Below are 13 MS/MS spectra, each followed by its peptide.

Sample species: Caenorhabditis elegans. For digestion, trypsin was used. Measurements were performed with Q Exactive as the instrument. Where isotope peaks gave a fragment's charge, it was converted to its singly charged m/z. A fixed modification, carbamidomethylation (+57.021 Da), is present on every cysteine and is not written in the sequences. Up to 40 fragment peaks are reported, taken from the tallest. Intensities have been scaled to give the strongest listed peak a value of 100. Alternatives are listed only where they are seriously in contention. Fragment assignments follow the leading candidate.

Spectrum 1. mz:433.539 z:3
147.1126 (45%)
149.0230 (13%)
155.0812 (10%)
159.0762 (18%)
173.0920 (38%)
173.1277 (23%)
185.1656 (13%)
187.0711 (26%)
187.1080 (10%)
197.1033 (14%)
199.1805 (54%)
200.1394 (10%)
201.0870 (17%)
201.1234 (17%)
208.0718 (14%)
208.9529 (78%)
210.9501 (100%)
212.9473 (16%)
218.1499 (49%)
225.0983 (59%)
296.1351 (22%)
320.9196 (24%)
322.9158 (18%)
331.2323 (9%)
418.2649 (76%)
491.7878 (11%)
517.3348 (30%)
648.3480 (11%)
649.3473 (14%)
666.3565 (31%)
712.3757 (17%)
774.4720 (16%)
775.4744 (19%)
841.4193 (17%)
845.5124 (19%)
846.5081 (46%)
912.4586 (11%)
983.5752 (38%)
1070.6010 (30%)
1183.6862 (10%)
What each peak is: y1 +K 147.1126, y5 712.3757, y6 +E 841.4193, y7 +A 912.4586, b2 +AE 201.0870, a2 173.0920
Call: AEDAAEDFFRK
Reliability: highly likely

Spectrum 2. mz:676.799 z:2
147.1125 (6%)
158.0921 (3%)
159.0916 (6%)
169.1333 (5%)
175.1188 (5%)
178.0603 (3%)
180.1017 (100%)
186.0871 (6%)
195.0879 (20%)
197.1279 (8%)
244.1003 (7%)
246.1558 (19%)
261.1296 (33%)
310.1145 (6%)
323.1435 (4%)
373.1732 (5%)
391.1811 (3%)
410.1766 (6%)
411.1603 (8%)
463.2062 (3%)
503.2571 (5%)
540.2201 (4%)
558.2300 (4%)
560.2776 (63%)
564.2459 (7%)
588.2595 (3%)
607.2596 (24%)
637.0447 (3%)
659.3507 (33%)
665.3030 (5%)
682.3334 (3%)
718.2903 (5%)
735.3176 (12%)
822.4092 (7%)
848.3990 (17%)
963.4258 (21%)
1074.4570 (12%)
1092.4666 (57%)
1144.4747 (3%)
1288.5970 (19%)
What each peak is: y1 +K 147.1125, y3 +ED 391.1811, y5 +SE 607.2596, y6 +Q 735.3176, y7 +L 848.3990, y8 +D 963.4258, y9 +E 1092.4666, b2 +LM(ox) 261.1296, y3-H2O 373.1732, y6-NH3 718.2903, y9-H2O 1074.4570, b2-CH4SO 197.1279
Call: LM(ox)EDLQSEEDK
Reliability: almost certain

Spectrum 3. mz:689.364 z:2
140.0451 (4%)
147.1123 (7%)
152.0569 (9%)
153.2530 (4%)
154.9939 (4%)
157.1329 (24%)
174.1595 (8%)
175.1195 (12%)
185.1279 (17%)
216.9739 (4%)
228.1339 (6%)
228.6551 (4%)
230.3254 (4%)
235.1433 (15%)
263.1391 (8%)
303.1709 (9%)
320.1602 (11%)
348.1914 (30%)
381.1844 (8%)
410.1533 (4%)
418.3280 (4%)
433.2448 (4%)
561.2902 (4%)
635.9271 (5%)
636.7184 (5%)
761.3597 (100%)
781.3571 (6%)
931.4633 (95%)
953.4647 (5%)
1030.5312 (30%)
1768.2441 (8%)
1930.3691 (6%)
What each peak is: y1 +R 175.1195, y6 761.3597, y6++ 381.1844, y8 +GL 931.4633, y9 +V 1030.5312, b2 +AI 185.1279, b3 +Y 348.1914, a2 157.1329, int(YV-CO) 235.1433, int(YV) 263.1391, int(YVG) 320.1602, int(IYVG) 433.2448
Call: AIYVGLPCEVTR
Reliability: highly likely

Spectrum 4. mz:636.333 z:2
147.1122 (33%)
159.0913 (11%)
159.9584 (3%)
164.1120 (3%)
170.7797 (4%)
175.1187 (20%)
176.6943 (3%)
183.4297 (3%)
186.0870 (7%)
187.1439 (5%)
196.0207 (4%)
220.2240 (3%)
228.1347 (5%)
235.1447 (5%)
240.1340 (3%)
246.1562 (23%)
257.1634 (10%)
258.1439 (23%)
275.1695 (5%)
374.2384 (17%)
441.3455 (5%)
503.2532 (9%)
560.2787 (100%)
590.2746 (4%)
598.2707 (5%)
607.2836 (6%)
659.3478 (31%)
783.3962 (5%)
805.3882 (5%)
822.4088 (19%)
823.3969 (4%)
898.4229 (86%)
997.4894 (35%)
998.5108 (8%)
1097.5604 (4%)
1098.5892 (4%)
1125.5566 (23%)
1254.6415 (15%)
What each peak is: y1 +K 147.1122, y2 +Q 275.1695, y3 +V 374.2384, b7 783.3962, b8 +D 898.4229, b9 +V 997.4894, b10 +Q 1125.5566, y2-NH3 258.1439, a10 1097.5604, int(VQ) 228.1347
Call: (pyro)-QVTISRDDVQK
Reliability: highly likely

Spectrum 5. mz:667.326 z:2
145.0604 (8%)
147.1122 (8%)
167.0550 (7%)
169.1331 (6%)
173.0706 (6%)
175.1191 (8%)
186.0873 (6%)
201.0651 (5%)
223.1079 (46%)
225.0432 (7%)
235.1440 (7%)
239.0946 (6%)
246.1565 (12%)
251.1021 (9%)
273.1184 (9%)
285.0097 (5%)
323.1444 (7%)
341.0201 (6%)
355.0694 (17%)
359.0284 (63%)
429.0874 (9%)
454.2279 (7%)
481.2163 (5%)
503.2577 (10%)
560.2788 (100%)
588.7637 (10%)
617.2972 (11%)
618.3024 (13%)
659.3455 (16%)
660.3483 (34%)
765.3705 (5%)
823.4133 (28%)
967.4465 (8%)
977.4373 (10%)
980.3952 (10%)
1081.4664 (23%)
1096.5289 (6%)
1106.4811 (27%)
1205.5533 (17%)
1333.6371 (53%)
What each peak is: y1 +K 147.1122, y4 +SGY 454.2279, y5 +Y 617.2972, y8 +TCV 977.4373, y9 +E 1106.4811, y10 +V 1205.5533, b5 618.3024, b8 +VYS 967.4465, parent 1333.6371
Call: KVETCVYSGYK
Reliability: almost certain

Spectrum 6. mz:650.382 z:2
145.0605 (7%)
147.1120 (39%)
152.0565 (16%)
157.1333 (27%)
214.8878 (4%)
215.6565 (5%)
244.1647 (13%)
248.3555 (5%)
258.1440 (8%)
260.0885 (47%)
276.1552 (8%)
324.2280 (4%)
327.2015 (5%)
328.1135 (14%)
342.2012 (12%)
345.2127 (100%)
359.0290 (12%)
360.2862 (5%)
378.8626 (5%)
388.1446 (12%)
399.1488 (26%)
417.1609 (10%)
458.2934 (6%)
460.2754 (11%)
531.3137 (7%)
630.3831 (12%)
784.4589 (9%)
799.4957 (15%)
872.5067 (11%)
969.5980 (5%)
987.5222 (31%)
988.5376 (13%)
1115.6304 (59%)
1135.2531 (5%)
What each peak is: y1 +K 147.1120, y2 +E 276.1552, y4 +AL 460.2754, y5 +A 531.3137, y6 +V 630.3831, y8 +EI 872.5067, y10 +KD 1115.6304, y2-H2O 258.1440, a2 157.1333, int(EIV) 342.2012
Call: AIKDEIVAALEK
Reliability: almost certain

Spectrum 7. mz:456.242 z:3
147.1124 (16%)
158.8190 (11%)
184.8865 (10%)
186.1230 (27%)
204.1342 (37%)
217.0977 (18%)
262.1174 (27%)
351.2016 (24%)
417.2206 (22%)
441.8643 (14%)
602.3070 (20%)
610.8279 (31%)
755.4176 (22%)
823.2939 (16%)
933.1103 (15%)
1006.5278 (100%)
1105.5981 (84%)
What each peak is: y1 +K 147.1124, y2 +G 204.1342, y3 +F 351.2016, y9 1006.5278, y10 +V 1105.5981, b2 +FN 262.1174, y2-H2O 186.1230
Call: FNVGDRVEVFGK
Reliability: highly likely

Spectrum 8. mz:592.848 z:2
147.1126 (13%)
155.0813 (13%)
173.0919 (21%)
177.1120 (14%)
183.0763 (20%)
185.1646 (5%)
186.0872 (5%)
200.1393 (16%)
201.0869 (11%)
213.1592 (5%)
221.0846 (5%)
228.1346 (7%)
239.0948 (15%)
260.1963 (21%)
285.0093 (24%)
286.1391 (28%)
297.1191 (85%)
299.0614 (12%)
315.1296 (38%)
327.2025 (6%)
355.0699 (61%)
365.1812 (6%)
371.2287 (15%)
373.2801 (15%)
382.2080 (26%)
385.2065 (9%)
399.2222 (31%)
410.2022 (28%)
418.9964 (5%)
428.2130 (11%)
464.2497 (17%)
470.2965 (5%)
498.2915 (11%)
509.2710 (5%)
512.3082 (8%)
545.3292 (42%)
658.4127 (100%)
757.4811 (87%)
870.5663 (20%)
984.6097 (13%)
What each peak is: y1 +K 147.1126, y2 +I 260.1963, y3 +I 373.2801, y5 +GD 545.3292, y6 +L 658.4127, y7 +V 757.4811, y8 +L 870.5663, y9 +N 984.6097, b2 +EA 201.0869, b3 +N 315.1296, b4 +L 428.2130, y4-H2O 470.2965, b2-H2O 183.0763, b3-H2O 297.1191, b4-H2O 410.2022, b5-H2O 509.2710, a2 173.0919, int(LV-CO) 185.1646, int(AN) 186.0872, int(NL-CO) 200.1393, int(LV) 213.1592, int(NL) 228.1346, int(LGD) 286.1391, int(NLV) 327.2025, int(VLGD) 385.2065, int(LGDI) 399.2222
Call: EANLVLGDIIK
Reliability: almost certain

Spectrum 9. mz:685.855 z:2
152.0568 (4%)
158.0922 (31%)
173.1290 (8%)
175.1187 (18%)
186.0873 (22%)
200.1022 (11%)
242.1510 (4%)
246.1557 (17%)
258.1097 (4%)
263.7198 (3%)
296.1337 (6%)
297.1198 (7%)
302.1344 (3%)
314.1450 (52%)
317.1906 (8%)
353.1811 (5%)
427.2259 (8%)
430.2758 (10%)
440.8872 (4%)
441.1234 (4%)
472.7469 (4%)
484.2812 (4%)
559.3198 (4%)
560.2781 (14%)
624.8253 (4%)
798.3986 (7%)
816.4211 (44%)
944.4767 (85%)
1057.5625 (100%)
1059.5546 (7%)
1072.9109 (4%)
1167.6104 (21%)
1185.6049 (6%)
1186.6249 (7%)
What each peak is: y1 +R 175.1187, y2 +A 246.1557, y3 +A 317.1906, y4 +L 430.2758, y5 +E 559.3198, y7 +EQ 816.4211, y8 +Q 944.4767, y8++ 472.7469, y9 +L 1057.5625, b2 +NA 186.0873, b3 +Q 314.1450, b4 +L 427.2259, y10-H2O 1167.6104, b3-H2O 296.1337, b3-NH3 297.1198, a2 158.0922, int(AQ) 200.1022, int(QL) 242.1510, int(QE) 258.1097
Call: NAQLQEQELAAR
Reliability: almost certain

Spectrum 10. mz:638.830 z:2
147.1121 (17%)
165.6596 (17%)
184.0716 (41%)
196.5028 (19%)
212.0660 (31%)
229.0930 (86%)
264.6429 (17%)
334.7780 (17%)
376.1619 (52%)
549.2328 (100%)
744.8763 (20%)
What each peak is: y1 +K 147.1121, b2 +NN 229.0930, b3 +F 376.1619, b2-NH3 212.0660
Call: NNFANVDEILK
Reliability: highly likely

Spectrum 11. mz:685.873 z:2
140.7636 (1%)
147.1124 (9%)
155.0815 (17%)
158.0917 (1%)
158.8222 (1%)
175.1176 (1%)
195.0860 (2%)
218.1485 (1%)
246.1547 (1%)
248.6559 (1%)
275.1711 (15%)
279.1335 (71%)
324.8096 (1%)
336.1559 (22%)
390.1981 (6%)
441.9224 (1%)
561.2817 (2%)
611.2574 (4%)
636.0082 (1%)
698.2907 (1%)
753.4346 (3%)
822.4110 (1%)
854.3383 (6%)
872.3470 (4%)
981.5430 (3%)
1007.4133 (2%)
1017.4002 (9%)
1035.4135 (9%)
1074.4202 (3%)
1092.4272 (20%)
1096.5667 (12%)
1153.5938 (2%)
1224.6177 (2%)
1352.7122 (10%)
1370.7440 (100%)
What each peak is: y1 +K 147.1124, y2 +A 218.1485, y3 +G 275.1711, y4 +D 390.1981, b6 753.4346, b8 +VE 981.5430, b9 +D 1096.5667, b10 +G 1153.5938, b11 +A 1224.6177
Call: RLQQLNVEDGAK
Reliability: highly likely

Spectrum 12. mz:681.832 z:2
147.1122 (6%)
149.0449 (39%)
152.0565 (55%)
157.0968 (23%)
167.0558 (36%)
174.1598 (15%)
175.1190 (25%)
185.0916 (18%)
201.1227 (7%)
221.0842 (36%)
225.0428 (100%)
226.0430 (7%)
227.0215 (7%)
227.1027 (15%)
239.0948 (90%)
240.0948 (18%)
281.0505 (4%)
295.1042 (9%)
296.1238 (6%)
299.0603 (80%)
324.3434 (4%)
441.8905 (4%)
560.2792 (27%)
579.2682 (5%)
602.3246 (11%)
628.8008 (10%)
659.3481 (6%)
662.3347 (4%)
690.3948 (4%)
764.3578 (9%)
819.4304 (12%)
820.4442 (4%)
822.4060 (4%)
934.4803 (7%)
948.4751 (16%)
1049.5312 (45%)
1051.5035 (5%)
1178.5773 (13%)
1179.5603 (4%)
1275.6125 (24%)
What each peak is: y1 +R 175.1190, y6 690.3948, y7 +E 819.4304, y8 +E 948.4751, y9 +T 1049.5312, y10 +E 1178.5773, y11 +P 1275.6125, b2 +SP 185.0916, b3-H2O 296.1238, a2 157.0968
Call: SPETEESMALLR
Reliability: almost certain

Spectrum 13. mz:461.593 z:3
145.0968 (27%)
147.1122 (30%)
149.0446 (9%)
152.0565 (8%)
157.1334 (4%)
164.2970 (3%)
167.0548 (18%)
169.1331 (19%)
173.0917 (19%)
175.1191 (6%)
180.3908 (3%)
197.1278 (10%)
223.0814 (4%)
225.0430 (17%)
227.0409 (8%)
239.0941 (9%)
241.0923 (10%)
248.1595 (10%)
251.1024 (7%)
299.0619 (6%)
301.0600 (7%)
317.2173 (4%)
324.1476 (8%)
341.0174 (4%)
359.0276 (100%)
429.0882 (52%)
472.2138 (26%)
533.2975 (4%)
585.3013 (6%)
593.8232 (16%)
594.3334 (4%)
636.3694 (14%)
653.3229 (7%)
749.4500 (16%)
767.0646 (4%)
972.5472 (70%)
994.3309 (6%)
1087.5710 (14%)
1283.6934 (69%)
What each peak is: y1 +K 147.1122, y8 972.5472, y9 +D 1087.5710, y10++ +V 593.8232, y11 +P 1283.6934, b2 +VP 197.1278, a2 169.1331
Call: VPVDIRALDQEK
Reliability: highly likely